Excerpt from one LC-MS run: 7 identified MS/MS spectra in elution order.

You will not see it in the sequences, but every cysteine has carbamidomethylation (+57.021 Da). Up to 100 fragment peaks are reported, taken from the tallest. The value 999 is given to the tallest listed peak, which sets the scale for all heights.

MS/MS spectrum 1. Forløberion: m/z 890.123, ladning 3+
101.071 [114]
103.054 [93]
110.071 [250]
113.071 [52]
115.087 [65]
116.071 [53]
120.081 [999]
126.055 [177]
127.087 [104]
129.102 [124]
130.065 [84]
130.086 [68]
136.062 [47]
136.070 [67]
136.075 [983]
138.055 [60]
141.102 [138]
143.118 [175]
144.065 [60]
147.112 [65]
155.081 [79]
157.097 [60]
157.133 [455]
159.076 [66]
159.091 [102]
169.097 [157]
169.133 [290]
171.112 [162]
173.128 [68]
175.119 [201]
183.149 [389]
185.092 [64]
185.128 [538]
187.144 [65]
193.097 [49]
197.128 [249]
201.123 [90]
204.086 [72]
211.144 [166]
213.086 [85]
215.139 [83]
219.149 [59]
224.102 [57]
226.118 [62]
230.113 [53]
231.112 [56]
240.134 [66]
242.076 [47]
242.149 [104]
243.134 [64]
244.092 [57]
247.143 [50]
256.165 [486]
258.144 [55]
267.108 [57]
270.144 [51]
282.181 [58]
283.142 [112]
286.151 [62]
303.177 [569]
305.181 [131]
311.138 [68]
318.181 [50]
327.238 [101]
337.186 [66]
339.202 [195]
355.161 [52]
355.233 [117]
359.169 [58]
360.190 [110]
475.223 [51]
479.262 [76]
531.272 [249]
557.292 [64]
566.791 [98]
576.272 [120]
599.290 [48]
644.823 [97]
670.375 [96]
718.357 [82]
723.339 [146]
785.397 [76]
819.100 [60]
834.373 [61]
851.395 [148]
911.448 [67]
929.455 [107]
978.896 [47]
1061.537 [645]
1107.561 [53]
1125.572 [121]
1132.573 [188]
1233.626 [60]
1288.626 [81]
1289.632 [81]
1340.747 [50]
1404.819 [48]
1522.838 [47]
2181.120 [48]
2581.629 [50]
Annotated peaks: y1 +R (175.12), y2 +Q (303.18), y4 +GD (475.22), y5 +T (576.27), y6 +F (723.34), y7 +Q (851.40), y9 +PI (1061.54), y9++ (531.27), y10 +A (1132.57), y10++ (566.79), b2 +AI (185.13), b3 +A (256.17), b4 +V (355.23), b6 +SD (557.29), b7 +I (670.38), b8 +D (785.40), b10 +GS (929.46), b12 +PV (1125.57), b13 +Y (1288.63), y2-NH3 (286.15), y7-NH3 (834.37), y24-NH3++ (1289.63), b10-H2O (911.45), b12-H2O (1107.56), a2 (157.13), a4 (327.24), int. AP-CO (141.10), int. AV-CO (143.12), int. SP-CO (157.10), int. TG (159.08), int. AP (169.10), int. PV-CO (169.13), int. AV (171.11), int. PI-CO (183.15), int. SP (185.09), int. PV (197.13), int. PI (211.14), int. FV-CO (219.15), int. AVS-H2O (240.13), int. IQ (242.15), int. DQ (244.09), int. FV (247.14), int. AVS (258.14), int. API (282.18), int. YF-CO (283.14), int. YF (311.14), int. FVA (318.18), int. PIQ (339.20), int. PVY (360.19), imm. Q (101.07), imm. F (120.08), imm. Y (136.08)
Peptide call: AIAVSDIDGSPVYFVAPIQFTGDQR via the M+2 peak
Confidence: 99%
Chemical formula: C121H184N30O38 | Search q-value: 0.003 | Taxon: Brugia malayi | Order taken from the database: A1-I2, S5-D6, G9-S10, P11-V12, F14-V15, P17-I18, G22-D23

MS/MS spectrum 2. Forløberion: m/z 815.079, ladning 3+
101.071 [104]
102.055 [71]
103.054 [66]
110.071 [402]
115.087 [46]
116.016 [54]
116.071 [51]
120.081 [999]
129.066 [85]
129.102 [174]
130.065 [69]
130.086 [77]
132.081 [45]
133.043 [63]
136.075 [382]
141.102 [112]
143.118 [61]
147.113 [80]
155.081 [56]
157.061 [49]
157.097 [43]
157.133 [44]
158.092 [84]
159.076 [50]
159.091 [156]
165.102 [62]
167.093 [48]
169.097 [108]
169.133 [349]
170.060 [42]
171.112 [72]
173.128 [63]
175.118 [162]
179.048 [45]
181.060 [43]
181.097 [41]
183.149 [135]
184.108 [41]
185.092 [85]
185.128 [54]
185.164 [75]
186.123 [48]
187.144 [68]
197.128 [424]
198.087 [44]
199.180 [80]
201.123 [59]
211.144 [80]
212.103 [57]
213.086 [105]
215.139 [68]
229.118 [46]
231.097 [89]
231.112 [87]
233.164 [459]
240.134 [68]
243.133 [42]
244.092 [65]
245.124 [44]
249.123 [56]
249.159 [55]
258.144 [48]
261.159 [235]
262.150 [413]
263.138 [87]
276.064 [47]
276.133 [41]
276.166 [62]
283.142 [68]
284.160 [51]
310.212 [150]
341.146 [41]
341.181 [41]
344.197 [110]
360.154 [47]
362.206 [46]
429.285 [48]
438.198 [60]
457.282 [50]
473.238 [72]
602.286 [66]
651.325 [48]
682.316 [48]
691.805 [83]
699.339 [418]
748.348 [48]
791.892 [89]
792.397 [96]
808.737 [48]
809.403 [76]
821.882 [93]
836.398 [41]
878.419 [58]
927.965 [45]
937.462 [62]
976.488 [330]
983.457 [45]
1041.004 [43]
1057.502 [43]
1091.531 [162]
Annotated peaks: y1 +R (175.12), y2 +S (262.15), y6 (602.29), y7 +P (699.34), y8 +H (836.40), y13++ (691.81), y14++ +L (748.35), y15++ +F (821.88), y16++ +I (878.42), y17++ +V (927.97), y18++ +P (976.49), y19++ +E (1041.00), y20++ +T (1091.53), b2 +IF (261.16), b3 +T (362.21), y1-NH3 (158.09), y2-NH3 (245.12), y3-NH3 (360.15), y7-NH3 (682.32), b3-H2O (344.20), b4-H2O (473.24), a2 (233.16), precursor-H2O+++ (808.74), int. AG-CO (101.07), int. AG (129.07), int. PA-CO (141.10), int. LG-CO (143.12), int. PA (169.10), int. PV-CO (169.13), int. LG (171.11), int. IT-CO (187.14), int. PV (197.13), int. DI-CO (201.12), int. TE-H2O (213.09), int. IT (215.14), int. DI (229.12), int. TE (231.10), int. FT-H2O (231.11), int. AGD (244.09), int. FT (249.12), int. CD (276.06), int. PVI (310.21), int. PAGD (341.15), int. PPAGD (438.20), int. PVIF (457.28), imm. E (102.06), imm. H (110.07), imm. F (120.08), imm. C(cam) (133.04)
Peptide call: IFTEPVIFLGCDITHPPAGDSR via the M+1 peak
Confidence: 99%
Chemical formula: C110H168N28O33S | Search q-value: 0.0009 | Taxon: Brugia malayi | Order taken from the database: I1-F2, G10-T14, P17-D20

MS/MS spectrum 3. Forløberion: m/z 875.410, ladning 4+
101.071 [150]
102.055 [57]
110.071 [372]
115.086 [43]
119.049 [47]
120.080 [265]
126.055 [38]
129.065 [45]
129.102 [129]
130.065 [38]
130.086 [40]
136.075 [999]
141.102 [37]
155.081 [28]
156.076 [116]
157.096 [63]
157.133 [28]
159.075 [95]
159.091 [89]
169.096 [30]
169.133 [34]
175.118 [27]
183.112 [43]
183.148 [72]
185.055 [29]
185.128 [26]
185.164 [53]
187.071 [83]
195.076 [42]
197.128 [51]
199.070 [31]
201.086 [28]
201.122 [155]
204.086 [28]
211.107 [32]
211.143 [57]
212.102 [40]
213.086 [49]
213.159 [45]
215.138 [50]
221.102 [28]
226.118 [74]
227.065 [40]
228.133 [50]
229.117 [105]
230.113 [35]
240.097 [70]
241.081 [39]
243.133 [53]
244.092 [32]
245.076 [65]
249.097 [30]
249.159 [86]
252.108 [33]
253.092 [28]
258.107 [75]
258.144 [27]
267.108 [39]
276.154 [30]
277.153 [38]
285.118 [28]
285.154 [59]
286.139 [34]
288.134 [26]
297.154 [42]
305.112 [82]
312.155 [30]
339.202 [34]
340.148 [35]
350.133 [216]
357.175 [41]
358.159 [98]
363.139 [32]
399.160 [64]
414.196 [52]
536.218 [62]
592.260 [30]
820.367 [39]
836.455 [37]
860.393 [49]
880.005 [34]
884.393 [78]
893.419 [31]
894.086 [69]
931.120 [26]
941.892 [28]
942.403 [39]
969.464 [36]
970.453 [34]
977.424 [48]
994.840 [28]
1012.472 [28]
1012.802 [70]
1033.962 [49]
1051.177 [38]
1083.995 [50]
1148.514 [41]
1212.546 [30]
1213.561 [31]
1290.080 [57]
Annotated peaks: y1 +H (156.08), y2 +E (285.12), y3 +N (399.16), y4 +H (536.22), y14++ (884.39), y15++ +D (941.89), y16++ +A (977.42), y17++ +I (1033.96), y22++ (1290.08), y22+++ (860.39), y23+++ +V (893.42), y24+++ +L (931.12), y25+++ +D (969.46), y26+++ +E (1012.47), b2 +DA (187.07), b3 +Y (350.13), b5 +LE (592.26), b7 +DL (820.37), y2-H2O (267.11), b22-H2O++ (1213.56), a2 (159.08), int. GVQ (285.15), int. LED-H2O (340.15), int. VQE (357.18), int. LED (358.16), int. GVQE (414.20), imm. Q (101.07), imm. E (102.06), imm. H (110.07), imm. Y (136.08), y26+++ isotope (1012.80)
Peptide call: DAYLEDLVGVQEVIADPTHQSYYNQIHNEH via the M+1 peak
Confidence: 90%
Could also be: DAYLEDLVGVQ(+0.98)EVIADPTHQSYYNQIHNEH (confidence 10%)
Chemical formula: C154H225N41O53 | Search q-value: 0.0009 | Taxon: Brugia malayi | Order taken from the database: D1-A2, G9-V13, P17-I26

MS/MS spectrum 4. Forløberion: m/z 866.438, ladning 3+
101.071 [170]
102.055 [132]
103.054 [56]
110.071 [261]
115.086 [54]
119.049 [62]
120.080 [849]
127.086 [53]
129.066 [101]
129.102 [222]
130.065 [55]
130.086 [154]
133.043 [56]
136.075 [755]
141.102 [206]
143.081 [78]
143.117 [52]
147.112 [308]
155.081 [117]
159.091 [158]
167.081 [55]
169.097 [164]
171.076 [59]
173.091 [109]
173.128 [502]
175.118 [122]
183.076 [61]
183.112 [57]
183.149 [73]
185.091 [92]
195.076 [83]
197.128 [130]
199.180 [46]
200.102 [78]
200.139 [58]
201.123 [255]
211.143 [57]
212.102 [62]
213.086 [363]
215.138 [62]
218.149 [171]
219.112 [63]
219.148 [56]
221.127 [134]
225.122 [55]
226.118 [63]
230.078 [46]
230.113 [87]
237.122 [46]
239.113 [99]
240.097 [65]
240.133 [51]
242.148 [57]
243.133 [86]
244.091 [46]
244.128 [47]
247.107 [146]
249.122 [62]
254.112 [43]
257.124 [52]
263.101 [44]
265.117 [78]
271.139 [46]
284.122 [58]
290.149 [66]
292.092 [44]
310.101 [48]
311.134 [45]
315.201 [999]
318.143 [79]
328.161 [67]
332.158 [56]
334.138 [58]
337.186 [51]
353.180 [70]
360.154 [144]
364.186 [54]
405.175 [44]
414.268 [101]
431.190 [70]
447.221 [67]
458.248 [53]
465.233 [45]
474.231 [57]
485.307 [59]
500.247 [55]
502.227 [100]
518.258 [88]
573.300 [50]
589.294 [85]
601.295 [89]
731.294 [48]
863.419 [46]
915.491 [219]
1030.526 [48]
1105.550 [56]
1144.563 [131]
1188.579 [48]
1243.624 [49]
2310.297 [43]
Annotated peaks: y1 +K (147.11), y2 +A (218.15), y3 +P (315.20), y4 +V (414.27), y5 +A (485.31), y9 (915.49), y9++ (458.25), y11 +DN (1144.56), y12 +V (1243.62), b2 +SL (201.12), b3 +Y (364.19), b4 +T (465.23), b8 (863.42), b10 +LE (1105.55), y1-H2O (129.10), y1-NH3 (130.09), y2-H2O (200.14), b2-H2O (183.11), b4-H2O (447.22), b5-H2O (518.26), b6-H2O (589.29), b11-H2O (1188.58), a2 (173.13), int. AA-CO (115.09), int. PA-CO (141.10), int. AA (143.08), int. TA-H2O (155.08), int. PA (169.10), int. TA (173.09), int. PD-CO (185.09), int. VP (197.13), int. AQ (200.10), int. NP (212.10), int. PD (213.09), int. LE-CO (215.14), int. FA (219.11), int. TF-CO (221.13), int. LE-H2O (225.12), int. TAA-H2O (226.12), int. DN (230.08), int. YT-CO (237.12), int. QL (242.15), int. LE (243.13), int. TAA (244.13), int. YT-H2O (247.11), int. TF (249.12), int. QQ (257.12), int. DF (263.10), int. YT (265.12), int. AAQ (271.14), int. FAA (290.15), int. AQQ (328.16), int. DFA (334.14), int. PDF (360.15), int. DFAA (405.18), int. PDFA (431.19), int. PDFAA (502.23), int. PDFAAV (601.30), imm. Q (101.07), imm. E (102.06), imm. F (120.08), imm. Y (136.08)
Peptide call: SLYTAAQQLETFVDNPDFAAVPAK via the M+1 peak
Confidence: 99%
Chemical formula: C118H178N28O38 | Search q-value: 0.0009 | Order taken from the database: S1-L2, A5-Q8, L9-E10, T11-F12, D14-N15, P16-A19

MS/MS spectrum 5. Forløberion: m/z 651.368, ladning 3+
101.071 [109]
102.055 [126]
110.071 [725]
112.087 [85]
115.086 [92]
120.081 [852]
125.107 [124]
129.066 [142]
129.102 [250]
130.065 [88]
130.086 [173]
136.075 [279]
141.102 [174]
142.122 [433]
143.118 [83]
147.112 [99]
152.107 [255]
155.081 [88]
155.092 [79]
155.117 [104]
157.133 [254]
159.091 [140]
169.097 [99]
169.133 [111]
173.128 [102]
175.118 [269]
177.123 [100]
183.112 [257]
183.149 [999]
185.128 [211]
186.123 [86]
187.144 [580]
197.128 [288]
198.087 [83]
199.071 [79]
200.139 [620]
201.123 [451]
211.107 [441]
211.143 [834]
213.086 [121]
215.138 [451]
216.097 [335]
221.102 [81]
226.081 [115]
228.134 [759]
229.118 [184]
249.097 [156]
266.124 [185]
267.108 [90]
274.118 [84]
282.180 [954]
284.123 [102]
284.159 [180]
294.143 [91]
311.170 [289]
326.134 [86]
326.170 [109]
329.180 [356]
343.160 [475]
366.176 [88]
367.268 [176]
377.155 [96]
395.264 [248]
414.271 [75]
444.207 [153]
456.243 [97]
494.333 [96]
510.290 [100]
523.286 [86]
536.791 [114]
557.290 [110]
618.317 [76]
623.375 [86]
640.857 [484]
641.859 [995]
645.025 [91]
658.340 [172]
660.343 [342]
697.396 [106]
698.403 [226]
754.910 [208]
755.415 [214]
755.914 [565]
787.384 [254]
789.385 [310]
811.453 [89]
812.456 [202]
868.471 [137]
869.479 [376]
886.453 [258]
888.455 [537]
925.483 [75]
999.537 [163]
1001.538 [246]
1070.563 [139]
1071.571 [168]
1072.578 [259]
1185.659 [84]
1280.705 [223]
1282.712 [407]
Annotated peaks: y1 +R (175.12), y5 (658.34), y6 +E (787.38), y7 +V (886.45), y8 +I (999.54), y9 +A (1070.56), y11 +PL (1280.71), y11++ (640.86), y12++ +I (697.40), y13++ +D (754.91), y14++ +L (811.45), y15++ +N (868.47), b2 +LT (215.14), b3 +N (329.18), b5 +LD (557.29), b2-H2O (197.13), b3-H2O (311.17), a2 (187.14), precursor-NH3+++ (645.03), int. PLA (282.18), int. DIP (326.17), int. NLD (343.16), int. VEH (366.18), int. IPLA (395.26), int. TNLD (444.21), int. NLDI (456.24), int. PLAIV (494.33), int. PLAIVE (623.38), imm. Q (101.07), imm. E (102.06), imm. H (110.07), imm. R-NH3 (112.09), imm. F (120.08), y13++ isotope (755.42), y13++ 2nd isotope (755.91), y9 isotope (1071.57), y9 2nd isotope (1072.58)
Peptide call: LTNLDIPLAIVEHQFAR via the M+2 peak
Confidence: 99%
Chemical formula: C89H144N24O25 | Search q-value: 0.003 | Taxon: Brugia malayi | Order taken from the database: L1-T2, P7-L8, H13-A16

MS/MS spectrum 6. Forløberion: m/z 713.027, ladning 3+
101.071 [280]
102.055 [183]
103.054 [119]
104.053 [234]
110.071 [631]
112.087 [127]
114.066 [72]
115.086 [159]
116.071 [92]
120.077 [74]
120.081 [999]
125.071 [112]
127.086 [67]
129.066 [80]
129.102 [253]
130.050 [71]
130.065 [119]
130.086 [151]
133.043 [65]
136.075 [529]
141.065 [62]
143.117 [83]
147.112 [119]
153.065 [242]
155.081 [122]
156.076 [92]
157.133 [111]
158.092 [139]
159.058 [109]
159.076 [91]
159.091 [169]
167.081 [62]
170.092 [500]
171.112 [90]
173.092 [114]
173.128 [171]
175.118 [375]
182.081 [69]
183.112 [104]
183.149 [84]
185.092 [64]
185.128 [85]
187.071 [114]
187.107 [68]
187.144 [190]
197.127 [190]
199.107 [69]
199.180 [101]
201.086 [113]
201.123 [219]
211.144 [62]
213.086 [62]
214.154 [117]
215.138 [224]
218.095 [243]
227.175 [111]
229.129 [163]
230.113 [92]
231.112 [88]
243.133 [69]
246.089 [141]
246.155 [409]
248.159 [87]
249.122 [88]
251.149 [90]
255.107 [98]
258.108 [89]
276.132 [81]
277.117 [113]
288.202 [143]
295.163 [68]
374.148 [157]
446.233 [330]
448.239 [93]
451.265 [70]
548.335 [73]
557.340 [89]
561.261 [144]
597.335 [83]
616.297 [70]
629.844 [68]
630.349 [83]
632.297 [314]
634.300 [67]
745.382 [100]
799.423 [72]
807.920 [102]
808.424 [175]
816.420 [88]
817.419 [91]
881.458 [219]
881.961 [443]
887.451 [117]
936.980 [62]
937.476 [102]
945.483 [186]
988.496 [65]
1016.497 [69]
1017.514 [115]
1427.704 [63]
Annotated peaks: y1 +R (175.12), y2 +A (246.16), y4 +AE (446.23), y5 +D (561.26), y6 +A (632.30), y7 +L (745.38), y8 +A (816.42), y9 +A (887.45), y10 +T (988.50), y15++ (807.92), y16++ +F (881.46), y17++ +Q (945.48), b2 +NM (246.09), b3 +Q (374.15), y1-NH3 (158.09), y2-NH3 (229.13), y17-NH3++ (936.98), b10-NH3++ (616.30), a2 (218.10), int. ADA (258.11), imm. Q (101.07), imm. E (102.06), imm. M (104.05), imm. R-NH3 (112.09), imm. F (120.08), y15++ isotope (808.42), y8 isotope (817.42), y16++ isotope (881.96), y17-NH3++ isotope (937.48)
Peptide call: NMQFEIDRLTAALADAEAR via the M+2 peak
Confidence: 99%
Chemical formula: C90H147N27O31S | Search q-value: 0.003 | Order taken from the database: N1-M2, E5-L9, A16-E17

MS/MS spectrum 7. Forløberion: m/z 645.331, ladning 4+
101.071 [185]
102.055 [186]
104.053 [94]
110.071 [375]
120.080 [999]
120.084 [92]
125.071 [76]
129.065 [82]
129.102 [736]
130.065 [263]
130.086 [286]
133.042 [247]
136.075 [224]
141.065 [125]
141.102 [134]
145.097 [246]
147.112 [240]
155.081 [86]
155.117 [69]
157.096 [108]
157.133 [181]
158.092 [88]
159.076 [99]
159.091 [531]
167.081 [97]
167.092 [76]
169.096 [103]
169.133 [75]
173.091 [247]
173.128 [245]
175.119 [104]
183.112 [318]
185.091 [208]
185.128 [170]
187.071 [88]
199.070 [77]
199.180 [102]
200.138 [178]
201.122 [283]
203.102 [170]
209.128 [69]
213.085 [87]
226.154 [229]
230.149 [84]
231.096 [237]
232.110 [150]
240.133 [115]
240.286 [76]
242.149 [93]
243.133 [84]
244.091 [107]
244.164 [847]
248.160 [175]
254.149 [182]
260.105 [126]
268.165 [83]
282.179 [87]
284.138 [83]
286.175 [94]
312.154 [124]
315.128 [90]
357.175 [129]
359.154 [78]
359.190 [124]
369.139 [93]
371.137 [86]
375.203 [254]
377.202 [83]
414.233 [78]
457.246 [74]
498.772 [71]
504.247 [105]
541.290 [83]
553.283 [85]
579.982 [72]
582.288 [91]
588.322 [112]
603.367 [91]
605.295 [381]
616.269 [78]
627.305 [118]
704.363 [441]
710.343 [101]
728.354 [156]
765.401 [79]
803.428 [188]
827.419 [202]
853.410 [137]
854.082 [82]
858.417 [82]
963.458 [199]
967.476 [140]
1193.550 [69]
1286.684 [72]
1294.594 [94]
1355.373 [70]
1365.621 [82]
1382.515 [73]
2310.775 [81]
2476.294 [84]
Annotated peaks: y1 +K (147.11), y2 +P (244.16), y3 +M (375.20), y4 +E (504.25), y5 +T (605.30), y6 +V (704.36), y7 +V (803.43), y8 +C (963.46), y10 +TE (1193.55), y11 +T (1294.59), y12 +A (1365.62), b2 +TA (173.09), b3 +L (286.18), b4 +Q (414.23), b8 (728.35), b9 +V (827.42), y1-H2O (129.10), y1-NH3 (130.09), y2-H2O (226.15), b2-H2O (155.08), b3-H2O (268.17), b6-H2O (582.29), b8-H2O (710.34), b11-H2O (967.48), a2 (145.10), int. QDA (315.13), int. LQD (357.18), imm. Q (101.07), imm. E (102.06), imm. M (104.05), imm. C(cam) (133.04)
Peptide call: TALQDAAGVASLLATTECVVTEMPK via the M+2 peak
Confidence: 99%
Chemical formula: C109H186N28O39S2 | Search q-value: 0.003 | Order taken from the database: T1-A2, D5-G8, A10-L13, T16-E17

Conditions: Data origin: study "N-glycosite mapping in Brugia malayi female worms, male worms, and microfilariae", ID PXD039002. The sample was prepared from Brugia malayi. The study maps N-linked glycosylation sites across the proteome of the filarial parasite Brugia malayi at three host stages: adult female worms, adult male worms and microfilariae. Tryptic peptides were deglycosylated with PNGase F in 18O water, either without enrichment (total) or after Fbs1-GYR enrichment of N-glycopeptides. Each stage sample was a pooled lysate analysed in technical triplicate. Conditions of this sample: material: microfilariae; time: microfilariae; treatment: PNGase F deglycosylation in 18O water; extract: total tryptic peptides (no enrichment). Proteins were digested with trypsin. Data were collected with HCD fragmentation on Q Exactive.